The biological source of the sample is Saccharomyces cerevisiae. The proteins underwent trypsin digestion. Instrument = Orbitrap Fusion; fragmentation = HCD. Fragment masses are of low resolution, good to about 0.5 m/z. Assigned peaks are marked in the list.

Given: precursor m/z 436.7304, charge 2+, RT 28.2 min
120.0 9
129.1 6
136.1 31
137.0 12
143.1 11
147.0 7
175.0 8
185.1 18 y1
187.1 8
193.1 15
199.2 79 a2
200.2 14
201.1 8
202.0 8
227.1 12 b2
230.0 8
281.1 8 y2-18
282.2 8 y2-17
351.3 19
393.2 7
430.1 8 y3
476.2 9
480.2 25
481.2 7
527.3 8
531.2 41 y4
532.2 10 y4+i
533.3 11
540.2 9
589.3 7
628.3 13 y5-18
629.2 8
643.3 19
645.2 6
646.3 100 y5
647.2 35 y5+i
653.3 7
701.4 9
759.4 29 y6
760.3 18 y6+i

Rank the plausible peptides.
LLDTMNR[Label:13C(6)15N(4)]
Assignment confidence: 99%